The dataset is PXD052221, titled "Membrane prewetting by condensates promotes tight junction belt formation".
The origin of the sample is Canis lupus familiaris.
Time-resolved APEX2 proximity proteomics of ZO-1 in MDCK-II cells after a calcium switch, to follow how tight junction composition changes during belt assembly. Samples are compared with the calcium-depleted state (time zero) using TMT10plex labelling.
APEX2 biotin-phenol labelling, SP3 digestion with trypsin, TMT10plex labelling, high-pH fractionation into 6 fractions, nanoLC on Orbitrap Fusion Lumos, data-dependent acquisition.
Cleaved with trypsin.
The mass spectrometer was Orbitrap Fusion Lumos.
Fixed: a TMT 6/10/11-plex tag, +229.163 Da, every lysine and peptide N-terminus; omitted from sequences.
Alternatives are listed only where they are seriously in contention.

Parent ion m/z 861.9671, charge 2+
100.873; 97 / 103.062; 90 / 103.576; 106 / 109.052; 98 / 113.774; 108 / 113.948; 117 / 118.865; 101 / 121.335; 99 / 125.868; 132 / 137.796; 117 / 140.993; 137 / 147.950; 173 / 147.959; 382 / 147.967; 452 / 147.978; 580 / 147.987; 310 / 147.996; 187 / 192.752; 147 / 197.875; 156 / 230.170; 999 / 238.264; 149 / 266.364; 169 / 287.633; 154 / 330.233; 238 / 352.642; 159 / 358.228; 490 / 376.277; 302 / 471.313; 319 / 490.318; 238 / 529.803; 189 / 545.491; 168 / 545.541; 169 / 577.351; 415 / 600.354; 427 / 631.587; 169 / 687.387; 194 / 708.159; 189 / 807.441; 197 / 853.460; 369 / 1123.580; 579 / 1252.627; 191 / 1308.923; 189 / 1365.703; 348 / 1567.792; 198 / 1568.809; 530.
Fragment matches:
* 376.277 = y1
* 490.318 = y2
* 577.351 = y3
* 807.441 = y5
* 1123.580 = y8
* 1252.627 = y9
* 1365.703 = y10
* 358.228 = b1
* 471.313 = b2
* 600.354 = b3
* 687.387 = b4
* 330.233 = a1
* 853.460 = precursor-17(2+)
* 230.170 = tag ion
Top candidate: QLESTQTESNK (0.99)
Theoretical neutral mass: 1721.9201 Da
Matched intensity: 47%
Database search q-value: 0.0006
From protein: Kinesin-like protein (KIF5B, A0A8C0NXA2)
Protein positions: 610-620
Protein's organism: Canis lupus
Neutral mass: 1721.920 Da